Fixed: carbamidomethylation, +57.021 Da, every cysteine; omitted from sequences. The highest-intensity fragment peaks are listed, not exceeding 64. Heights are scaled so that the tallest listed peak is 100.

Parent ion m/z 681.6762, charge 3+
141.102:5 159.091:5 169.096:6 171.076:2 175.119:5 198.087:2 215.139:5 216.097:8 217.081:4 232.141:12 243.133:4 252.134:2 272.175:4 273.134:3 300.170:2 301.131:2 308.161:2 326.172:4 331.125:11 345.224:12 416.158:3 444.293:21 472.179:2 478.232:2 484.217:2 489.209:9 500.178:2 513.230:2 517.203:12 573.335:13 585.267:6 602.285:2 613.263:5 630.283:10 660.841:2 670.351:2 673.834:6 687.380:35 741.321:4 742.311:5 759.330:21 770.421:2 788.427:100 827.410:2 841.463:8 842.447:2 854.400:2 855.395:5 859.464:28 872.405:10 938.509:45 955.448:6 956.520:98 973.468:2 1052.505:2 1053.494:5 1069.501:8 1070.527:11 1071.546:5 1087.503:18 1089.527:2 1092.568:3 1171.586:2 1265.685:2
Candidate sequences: {"TNN(deam)WIELTNPATNEVIGR": "moderate, 65%", "TN(deam)NWIELTNPATNEVIGR": "very weak, 35%"}
The peaks do not settle the modification site.
Measured neutral mass: 2042.007 Da
Interpreted peaks under the best match:
internal PA-28: 141.102
W immonium: 159.091
internal PA: 169.096
y1: 175.119
b2-18: 198.087
internal LT: 215.139
b2: 216.097
y2: 232.141
internal IE: 243.133
internal WI-28: 272.175
internal WI: 300.170
b3: 331.125
y3: 345.224
internal NN(deam)W: 416.158
y4: 444.293
a4: 489.209
b4-17: 500.178
internal PATNE: 513.230
b4: 517.203
y5: 573.335
b5-17: 613.263
b5: 630.283
y6-17: 670.351
y6: 687.380
b6-18: 741.321
b6-17: 742.311
b6: 759.330
y7-18: 770.421
y7: 788.427
y8-18: 841.463
y8-17: 842.447
b7-18: 854.400
b7-17: 855.395
y8: 859.464
b7: 872.405
y9-18: 938.509
b8-18: 955.448
y9: 956.520
b8: 973.468
b9-18: 1069.501
b9: 1087.503

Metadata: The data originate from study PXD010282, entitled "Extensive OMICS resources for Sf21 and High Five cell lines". The study's record names Spodoptera frugiperda and Trichoplusia ni. Sample details: strain: High Five; material: cells; extract: tryptic peptides, high pH reversed-phase prefractionated; method: MaxQuant Andromeda peak list, HCD FTMS. Enzyme: trypsin. The software merged each recognised isotope cluster into one peak at charge 1.